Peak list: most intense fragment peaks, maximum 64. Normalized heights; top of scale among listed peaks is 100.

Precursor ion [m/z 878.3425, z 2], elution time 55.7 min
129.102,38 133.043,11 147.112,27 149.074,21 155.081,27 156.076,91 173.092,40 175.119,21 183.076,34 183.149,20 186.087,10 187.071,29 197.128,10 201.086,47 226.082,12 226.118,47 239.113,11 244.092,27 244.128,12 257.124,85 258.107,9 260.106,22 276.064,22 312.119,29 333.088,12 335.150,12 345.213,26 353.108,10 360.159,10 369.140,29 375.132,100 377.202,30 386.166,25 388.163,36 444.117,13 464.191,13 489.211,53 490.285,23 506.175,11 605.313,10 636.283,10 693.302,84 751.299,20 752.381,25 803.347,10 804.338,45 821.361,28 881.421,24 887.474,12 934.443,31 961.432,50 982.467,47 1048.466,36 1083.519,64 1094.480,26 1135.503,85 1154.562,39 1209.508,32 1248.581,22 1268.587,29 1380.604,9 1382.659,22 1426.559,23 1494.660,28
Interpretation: EAEGC(cam)DC(cam)LQGFTMTH
Confidence: confident, 99%
Alternative assignments: none
Mods: carbamidomethylation on C5 and carbamidomethylation on C7 | Precursor error: +0.3 ppm | Share of listed intensity explained: 41% | Protein's organism: Phaeocystis antarctica | Observed mass: 1754.670 Da | Termini: one end was not made by the enzyme | Order taken from the database: E1-A2, G4-C5
Ion assignments: 156.076 y1, 257.124 y2, 388.163 y3, 489.211 y4, 636.283 y5, 693.302 y6, 821.361 y7, 934.443 y8, 1094.480 y9, 1209.508 y10, 1426.559 y12, 201.086 b2, 239.113 y2-H2O, 803.347 y7-H2O, 804.338 y7-NH3, 183.076 b2-H2O, 312.119 b3-H2O, 369.140 b4-H2O, 173.092 a2, 258.107 internal-AEG, 333.088 internal-GC(cam)D, 133.043 C(cam) immonium

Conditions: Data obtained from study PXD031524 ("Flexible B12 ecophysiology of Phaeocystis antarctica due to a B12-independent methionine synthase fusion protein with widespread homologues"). The specimen is from Phaeocystis antarctica. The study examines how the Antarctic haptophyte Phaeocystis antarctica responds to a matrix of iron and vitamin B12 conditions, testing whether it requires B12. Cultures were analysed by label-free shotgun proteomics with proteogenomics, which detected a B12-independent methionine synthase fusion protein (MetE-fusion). Tryptic digests of culture proteins; trap and C18 reverse-phase nano-LC (140 min gradient) on a Q Exactive Orbitrap, data-dependent top-10 MS2, label-free. Proteins were digested with trypsin. Instrument of acquisition: Q Exactive.